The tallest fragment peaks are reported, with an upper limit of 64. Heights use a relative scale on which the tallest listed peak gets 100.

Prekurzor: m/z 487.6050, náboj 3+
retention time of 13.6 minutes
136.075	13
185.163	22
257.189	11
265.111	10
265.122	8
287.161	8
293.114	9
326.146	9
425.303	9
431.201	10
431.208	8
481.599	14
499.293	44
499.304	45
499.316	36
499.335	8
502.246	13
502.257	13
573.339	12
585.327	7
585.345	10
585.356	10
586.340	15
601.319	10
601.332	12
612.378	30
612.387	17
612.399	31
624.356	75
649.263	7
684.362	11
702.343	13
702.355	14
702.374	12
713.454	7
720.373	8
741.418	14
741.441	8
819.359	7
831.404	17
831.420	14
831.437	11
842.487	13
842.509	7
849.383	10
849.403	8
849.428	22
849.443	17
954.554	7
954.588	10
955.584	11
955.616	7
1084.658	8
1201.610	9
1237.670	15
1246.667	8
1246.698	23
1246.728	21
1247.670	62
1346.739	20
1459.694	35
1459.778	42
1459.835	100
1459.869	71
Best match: EYRAVTELGRPVA
Estimated confidence: fairly confident, 90%
Share of listed intensity explained: 18%
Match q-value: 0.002
Protein's organism: Homo sapiens
Stretches of unproven order: E1-Y2, R3-V5, G9-A13
Explained peaks: 136.075 [immonium Y]; 265.122 [a2]; 293.114 [b2]; 431.201 [b3-18]; 481.599 [precursor-18^3+]; 499.304 [y5]; 502.246 [b4-18]; 601.319 [b5-18]; 612.387 [y6]; 702.355 [b6-18]; 720.373 [b6]; 741.418 [y7]; 831.404 [b7-18]; 842.487 [y8]; 849.403 [b7]

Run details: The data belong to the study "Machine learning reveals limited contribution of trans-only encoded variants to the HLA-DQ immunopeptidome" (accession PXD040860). The sample derives from Homo sapiens. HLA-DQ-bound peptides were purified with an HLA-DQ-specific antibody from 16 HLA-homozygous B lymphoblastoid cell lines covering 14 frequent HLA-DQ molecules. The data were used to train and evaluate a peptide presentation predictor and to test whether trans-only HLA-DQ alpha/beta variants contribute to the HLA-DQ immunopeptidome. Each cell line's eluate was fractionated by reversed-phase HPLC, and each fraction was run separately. Sample details: run type: fraction series; strain: IHW09075; material: HLA-homozygous B lymphoblastoid cells; medium: RPMI with 15% fetal bovine serum and sodium pyruvate; extract: HLA-DQ-bound peptides (SPVL3 antibody affinity eluate); fraction: RP-HPLC fraction 19. The analysis was done without digesting the sample with a protease. Analysis was carried out on TripleTOF 5600.